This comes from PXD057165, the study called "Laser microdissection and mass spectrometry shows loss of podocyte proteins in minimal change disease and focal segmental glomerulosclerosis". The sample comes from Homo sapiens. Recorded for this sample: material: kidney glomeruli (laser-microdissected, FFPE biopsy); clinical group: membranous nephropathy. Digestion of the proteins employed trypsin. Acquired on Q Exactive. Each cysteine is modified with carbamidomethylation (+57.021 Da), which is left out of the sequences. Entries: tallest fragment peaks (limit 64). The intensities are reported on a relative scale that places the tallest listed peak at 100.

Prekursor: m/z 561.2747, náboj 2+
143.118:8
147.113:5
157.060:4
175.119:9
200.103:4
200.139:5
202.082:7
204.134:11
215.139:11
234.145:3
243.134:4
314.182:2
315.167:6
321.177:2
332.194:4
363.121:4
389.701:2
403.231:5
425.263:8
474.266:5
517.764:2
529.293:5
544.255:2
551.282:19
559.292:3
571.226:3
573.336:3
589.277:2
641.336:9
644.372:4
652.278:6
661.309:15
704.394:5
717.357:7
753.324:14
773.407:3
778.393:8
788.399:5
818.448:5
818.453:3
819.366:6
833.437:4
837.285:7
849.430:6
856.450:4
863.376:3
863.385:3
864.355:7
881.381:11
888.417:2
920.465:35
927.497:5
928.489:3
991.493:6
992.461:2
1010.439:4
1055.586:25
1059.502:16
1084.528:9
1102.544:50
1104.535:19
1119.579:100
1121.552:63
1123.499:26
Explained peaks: [(147.113, "y1"), (234.145, "y2"), (704.394, "y6"), (833.437, "y7"), (920.465, "y8"), (517.764, "y9(2+)"), (202.082, "b2"), (888.417, "b8")]
Top hit: SNSEDKLNSK (90%)
PTMs: none; Monoisotopic mass: 1120.5360 Da; Mass error: -1.1 ppm; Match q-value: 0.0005; Protein: STE20-like serine/threonine-protein kinase (SLK, Q9H2G2); Protein's organism: Homo sapiens; Precursor neutral mass: 1120.535 Da; Order not fixed by the main ion series: D5-N8